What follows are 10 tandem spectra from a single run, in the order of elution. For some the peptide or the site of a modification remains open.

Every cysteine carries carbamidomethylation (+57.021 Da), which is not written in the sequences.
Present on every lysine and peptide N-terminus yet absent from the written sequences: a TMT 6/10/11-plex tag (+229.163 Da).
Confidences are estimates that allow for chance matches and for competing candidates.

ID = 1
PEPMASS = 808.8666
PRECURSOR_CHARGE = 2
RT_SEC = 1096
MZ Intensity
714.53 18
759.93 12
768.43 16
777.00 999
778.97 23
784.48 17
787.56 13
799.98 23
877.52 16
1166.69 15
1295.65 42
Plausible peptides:
  EQQVYCEEM[Oxidation]R (prob. 0.90)
Annotation:
b5 877.52
b7 1166.69
b8 1295.65
p-H2O^2 799.98

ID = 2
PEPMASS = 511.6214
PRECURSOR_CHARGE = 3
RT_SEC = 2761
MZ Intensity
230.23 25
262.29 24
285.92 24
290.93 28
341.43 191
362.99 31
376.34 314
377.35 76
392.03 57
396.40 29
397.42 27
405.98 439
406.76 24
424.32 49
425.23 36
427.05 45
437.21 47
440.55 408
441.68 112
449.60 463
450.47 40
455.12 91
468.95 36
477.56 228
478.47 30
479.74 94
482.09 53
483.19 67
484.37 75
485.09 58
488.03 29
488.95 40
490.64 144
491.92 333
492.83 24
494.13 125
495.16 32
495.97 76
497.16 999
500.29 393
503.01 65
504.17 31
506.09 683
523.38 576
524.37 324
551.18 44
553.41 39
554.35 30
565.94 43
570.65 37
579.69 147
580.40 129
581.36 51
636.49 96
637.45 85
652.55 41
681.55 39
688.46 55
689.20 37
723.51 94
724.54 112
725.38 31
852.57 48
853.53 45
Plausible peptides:
  GHEQESLFK (prob. 0.99)
Annotation:
y1 376.34
y2 523.38
y3 636.49
y4 723.51
y5 852.57
y6^2 490.64
b2 424.32
b3 553.41
b4 681.55
b4^2 341.43
b5^2 405.98
b6^2 449.60
b8^2 579.69
b6-H2O^2 440.55
a2 396.40
y1 M+1 377.35

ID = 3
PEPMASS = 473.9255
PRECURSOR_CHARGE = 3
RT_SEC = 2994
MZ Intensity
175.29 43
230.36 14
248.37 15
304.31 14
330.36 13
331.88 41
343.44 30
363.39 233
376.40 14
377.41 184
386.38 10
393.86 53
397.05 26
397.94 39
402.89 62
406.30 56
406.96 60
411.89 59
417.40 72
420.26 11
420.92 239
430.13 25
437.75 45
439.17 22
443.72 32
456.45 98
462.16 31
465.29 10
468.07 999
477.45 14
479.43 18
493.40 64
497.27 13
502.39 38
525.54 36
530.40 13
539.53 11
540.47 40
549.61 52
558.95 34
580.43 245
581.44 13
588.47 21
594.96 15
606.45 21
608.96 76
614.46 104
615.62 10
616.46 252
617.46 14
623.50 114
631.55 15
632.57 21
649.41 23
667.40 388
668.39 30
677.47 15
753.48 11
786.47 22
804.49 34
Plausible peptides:
  IICHSYLER (prob. 0.99)
Annotation:
y1 175.29
y3 417.40
y4 580.43
y5 667.40
y6 804.49
y6^2 402.89
b1 343.44
b2 456.45
b3 616.46
b4 753.48
b4^2 377.41
b5^2 420.92
b6^2 502.39
b7^2 558.95
b8^2 623.50
y5-H2O 649.41
y6-H2O 786.47
b8-H2O^2 614.46
a3 588.47
p-H2O^3 468.07
y4 M+1 581.44
b3 M+1 617.46
y5 M+1 668.39

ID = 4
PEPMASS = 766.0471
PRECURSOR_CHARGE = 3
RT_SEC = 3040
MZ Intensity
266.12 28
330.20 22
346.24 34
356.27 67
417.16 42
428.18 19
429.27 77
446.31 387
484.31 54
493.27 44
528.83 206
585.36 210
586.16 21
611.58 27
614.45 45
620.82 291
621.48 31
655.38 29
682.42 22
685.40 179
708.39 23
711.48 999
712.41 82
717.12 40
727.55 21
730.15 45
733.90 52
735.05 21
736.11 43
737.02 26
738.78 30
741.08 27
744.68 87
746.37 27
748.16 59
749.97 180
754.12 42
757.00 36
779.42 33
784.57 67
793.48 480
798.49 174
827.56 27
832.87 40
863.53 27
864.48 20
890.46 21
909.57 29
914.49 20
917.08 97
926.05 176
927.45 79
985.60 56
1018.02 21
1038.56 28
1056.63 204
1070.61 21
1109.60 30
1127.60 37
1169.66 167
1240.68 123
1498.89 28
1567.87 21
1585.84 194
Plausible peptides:
  GAAPEGDSAALAEESPPAPSSR (prob. 0.99)
Annotation:
y4 446.31
y6 614.45
y7 711.48
y7^2 356.27
y8 798.49
y9 927.45
y11 1127.60
b5 655.38
b7 827.56
b8 914.49
b9 985.60
b11 1169.66
b11^2 585.36
b13^2 685.40
b14 1498.89
b14^2 749.97
b15 1585.84
b17^2 890.46
b18^2 926.05
b20^2 1018.02
y9-H2O 909.57
y11-H2O 1109.60
b14-H2O^2 741.08
b18-H2O^2 917.08
y10^2 or b10^2 528.83
y12^2 or b12^2 620.82
b10 or y10 1056.63
y12 or b12 1240.68

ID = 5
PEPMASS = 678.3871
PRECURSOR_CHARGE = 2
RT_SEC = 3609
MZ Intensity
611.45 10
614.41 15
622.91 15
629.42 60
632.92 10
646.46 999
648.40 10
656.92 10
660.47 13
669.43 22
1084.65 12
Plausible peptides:
  GPLAM[Oxidation]GLAQPR (prob. 0.60)
Annotation:
b9 1084.65
p-H2O^2 669.43

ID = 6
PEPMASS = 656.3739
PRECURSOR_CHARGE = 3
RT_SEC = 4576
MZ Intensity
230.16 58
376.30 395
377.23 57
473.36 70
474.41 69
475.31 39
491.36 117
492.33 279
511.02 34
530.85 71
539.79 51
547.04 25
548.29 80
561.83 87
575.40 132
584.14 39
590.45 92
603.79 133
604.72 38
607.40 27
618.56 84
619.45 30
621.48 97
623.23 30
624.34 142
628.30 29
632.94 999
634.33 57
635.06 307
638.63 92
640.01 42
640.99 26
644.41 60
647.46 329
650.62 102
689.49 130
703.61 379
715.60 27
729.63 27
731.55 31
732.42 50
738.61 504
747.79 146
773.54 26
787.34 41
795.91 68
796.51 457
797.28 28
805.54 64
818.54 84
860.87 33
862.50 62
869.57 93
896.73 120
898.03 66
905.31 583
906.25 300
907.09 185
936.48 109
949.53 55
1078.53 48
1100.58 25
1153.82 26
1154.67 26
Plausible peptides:
  FDGKNEDLVDK (prob. 0.99)
Annotation:
y1 376.30
y2 491.36
y3 590.45
y4 703.61
y5 818.54
y9^2 738.61
y10^2 795.91
b2 492.33
b5^2 511.02
b6^2 575.40
b7^2 632.94
b8^2 689.49
y2-H2O 473.36
p-H2O^3 650.62

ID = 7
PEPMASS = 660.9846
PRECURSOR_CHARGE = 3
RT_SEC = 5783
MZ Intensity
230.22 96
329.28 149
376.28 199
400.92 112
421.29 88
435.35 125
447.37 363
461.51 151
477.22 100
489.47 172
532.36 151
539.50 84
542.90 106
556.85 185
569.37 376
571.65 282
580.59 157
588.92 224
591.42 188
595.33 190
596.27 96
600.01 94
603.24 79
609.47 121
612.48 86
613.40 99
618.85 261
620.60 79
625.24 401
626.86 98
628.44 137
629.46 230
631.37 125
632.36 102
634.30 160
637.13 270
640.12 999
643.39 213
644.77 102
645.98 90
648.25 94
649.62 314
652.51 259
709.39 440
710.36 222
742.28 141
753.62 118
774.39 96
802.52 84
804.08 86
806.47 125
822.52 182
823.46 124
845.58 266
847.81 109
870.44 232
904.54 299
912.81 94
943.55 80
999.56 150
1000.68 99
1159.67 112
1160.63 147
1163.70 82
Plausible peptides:
  VPLEDCSEINCM[Oxidation]IR (prob. 0.90)
Annotation:
y3 435.35
y4 595.33
y5 709.39
y6 822.52
y9^2 600.01
b1 329.28
b3 539.50
b6 943.55
b8 1159.67
b8^2 580.59
b9^2 637.13
b12^2 847.81
y4 M+1 596.27
y5 M+1 710.36
y6 M+1 823.46

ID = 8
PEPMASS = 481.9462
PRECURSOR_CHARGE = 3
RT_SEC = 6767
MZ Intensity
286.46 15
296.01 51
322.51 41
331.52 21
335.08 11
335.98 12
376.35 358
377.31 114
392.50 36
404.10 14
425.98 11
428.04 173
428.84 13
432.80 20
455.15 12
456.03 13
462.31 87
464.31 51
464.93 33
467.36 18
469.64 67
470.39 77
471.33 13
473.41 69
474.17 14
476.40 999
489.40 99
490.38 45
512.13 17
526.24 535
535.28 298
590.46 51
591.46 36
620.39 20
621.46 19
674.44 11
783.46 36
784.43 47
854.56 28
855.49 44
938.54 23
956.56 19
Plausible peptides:
  DAFGYATLK (prob. 0.95)
Annotation:
y1 376.35
y2 489.40
y3 590.46
y3^2 296.01
y4^2 331.52
b4 620.39
b5 783.46
b5^2 392.50
b6 854.56
b6^2 428.04
b8-H2O^2 526.24
a3 or b8^2 535.28
p-H2O^3 476.40
y1 M+1 377.31

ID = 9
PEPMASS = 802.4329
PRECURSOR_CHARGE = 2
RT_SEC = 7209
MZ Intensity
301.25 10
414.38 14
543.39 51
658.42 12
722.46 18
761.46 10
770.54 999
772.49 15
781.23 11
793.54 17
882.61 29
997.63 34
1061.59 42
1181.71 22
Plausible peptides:
  ALEPLEGLETM[Oxidation]R (prob. 0.90)
Annotation:
y9 1061.59
b1 301.25
b2 414.38
b3 543.39
b6 882.61
b9 1181.71

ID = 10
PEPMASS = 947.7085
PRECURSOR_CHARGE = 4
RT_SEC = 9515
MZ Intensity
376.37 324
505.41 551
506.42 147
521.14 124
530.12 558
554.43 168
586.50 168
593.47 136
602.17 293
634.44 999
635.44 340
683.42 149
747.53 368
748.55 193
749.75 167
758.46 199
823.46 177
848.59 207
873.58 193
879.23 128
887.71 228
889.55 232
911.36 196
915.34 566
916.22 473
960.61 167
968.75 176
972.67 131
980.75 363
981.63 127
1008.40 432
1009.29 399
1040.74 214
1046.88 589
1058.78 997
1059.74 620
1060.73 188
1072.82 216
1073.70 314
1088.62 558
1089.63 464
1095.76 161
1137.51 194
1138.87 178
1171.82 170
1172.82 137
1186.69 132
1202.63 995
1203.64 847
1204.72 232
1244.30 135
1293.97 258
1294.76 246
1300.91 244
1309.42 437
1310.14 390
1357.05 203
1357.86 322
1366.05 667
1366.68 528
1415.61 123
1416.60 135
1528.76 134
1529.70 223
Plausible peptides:
  ETNNSNAQNPSEEEGEGQDEDILPLTLEEK (prob. 0.99)
Annotation:
y1 376.37
y2 505.41
y3 634.44
y4 747.53
y5 848.59
y7 1058.78
y7^2 530.12
y8 1171.82
y8^2 586.50
y16^2 1008.40
y17^2 1072.82
y18^2 1137.51
y21^2 1293.97
b6 889.55
b7 960.61
b8 1088.62
b9 1202.63
b16^2 980.75
b22^2 1309.42
b23^2 1366.05
y7-H2O 1040.74
b5-NH3 or b12^2 758.46
y2 M+1 506.42
y3 M+1 635.44
y4 M+1 748.55
y7 M+1 1059.74
b8 M+1 1089.63
y8 M+1 1172.82
b9 M+1 1203.64

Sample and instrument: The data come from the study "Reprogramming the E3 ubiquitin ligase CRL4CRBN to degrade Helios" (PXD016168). The material is from Homo sapiens. Sample details: run type: fraction series; strain: Jurkat; material: cells; health: T-cell acute lymphoblastic leukemia cell line; time: 4 hours; tmt channels: vehicle (DMSO) x3, ALV1 1 µM, ALV2 1 µM; fraction: 21. The proteins underwent trypsin digestion. The instrument was Orbitrap Fusion Lumos, and the fragmentation method was CID. Fragment tolerance: 0.5 m/z.